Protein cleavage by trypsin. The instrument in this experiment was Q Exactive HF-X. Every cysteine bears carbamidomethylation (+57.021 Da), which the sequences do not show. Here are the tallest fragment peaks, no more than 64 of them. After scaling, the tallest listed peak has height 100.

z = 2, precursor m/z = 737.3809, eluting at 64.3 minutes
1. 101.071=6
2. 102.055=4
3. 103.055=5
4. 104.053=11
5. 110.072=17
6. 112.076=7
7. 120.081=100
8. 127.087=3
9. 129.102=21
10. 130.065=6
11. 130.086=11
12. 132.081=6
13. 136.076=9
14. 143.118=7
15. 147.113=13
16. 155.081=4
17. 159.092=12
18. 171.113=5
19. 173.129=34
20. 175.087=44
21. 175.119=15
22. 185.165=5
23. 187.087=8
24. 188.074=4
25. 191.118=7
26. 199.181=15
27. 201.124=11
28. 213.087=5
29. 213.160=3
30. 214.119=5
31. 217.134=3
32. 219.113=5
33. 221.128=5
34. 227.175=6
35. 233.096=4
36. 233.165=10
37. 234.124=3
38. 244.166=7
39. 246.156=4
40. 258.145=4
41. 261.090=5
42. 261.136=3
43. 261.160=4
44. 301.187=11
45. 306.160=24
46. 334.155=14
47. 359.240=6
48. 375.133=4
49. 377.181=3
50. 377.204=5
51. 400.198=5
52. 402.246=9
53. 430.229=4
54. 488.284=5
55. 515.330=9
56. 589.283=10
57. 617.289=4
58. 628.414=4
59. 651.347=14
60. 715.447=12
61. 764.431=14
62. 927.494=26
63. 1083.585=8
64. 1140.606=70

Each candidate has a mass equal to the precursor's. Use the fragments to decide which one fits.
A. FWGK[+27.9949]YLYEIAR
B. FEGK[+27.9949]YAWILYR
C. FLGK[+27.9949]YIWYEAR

Which one? A, FWGK[+27.9949]YLYEIAR.

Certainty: 90%
What each peak is:
- immonium E, 102.06
- immonium F, 120.08
- immonium Y, 136.08
- immonium W, 159.09
- y1, 175.12
- int GK[+27.9949], 214.12
- y2, 246.16
- a2, 306.16
- b2, 334.16
- y3, 359.24
- int GK[+27.9949]Y, 377.18
- int WGK[+27.9949], 400.20
- y4, 488.28
- y5, 651.35
- y6, 764.43
- y7, 927.49
- y8, 1083.59
- y9, 1140.61